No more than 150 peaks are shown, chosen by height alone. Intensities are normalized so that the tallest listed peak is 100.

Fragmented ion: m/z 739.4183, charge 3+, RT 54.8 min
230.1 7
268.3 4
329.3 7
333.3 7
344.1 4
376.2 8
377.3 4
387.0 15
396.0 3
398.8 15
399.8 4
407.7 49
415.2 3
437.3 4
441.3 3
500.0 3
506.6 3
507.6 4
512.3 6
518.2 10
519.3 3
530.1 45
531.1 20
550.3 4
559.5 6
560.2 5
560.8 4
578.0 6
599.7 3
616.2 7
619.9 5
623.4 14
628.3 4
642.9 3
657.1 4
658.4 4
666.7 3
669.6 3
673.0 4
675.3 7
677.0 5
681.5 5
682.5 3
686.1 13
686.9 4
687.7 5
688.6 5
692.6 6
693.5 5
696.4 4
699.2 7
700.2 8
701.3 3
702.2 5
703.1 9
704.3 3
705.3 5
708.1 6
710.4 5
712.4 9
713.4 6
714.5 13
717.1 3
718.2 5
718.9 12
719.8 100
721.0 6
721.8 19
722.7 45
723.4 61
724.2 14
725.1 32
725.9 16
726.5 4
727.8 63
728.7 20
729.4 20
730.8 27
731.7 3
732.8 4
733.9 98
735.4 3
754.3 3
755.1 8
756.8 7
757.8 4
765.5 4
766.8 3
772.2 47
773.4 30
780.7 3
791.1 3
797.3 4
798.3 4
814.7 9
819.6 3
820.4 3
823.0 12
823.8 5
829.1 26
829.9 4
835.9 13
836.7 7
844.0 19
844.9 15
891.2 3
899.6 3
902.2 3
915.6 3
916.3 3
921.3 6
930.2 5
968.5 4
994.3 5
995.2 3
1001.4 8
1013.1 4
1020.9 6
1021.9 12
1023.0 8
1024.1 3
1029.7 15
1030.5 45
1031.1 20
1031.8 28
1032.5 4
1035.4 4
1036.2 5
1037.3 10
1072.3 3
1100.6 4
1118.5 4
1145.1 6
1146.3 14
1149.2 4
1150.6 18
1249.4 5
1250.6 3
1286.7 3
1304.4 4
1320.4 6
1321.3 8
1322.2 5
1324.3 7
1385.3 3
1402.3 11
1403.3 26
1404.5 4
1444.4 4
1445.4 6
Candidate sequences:
#1 (+229.16)-SSRPDTLLSSEQRPGK(+229.16) (very strong)
Modified residues: a TMT 6/10/11-plex tag on the N-terminus and a TMT 6/10/11-plex tag on K16; Theoretical neutral mass: 2215.2326 Da; Error: +0.2 ppm; Intensity explained: 21%; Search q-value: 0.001; Protein match: Microtubule-associated protein 1A (Map1a, Q9QYR6); Organism: Mus musculus; Observed mass: 2215.233 Da
Ions assigned:
b(5)(2+) or b(2)-17	387.0
y(5)(2+)	407.7
y(3)	530.1
y(3) M+1	531.1
b(3)	560.2
y(4)	686.1
y(4) M+1	686.9
y(11)(2+)	722.7
b(5)	772.2
y(13)(2+)	829.1
b(13)(2+)	844.0
y(7)	1030.5

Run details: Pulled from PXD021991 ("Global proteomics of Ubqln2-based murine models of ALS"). The study's record names Homo sapiens and Mus musculus. Conditions of this sample: material: hippocampus; tmt channels: Ubqln2 knockout and wild type littermates mixed; method: TMT10-plex SPS-MS3, Orbitrap Fusion; fraction: 6. The digesting enzyme was trypsin. MS2 fragmentation method: CID. Expect fragment mass errors of up to 0.5 m/z.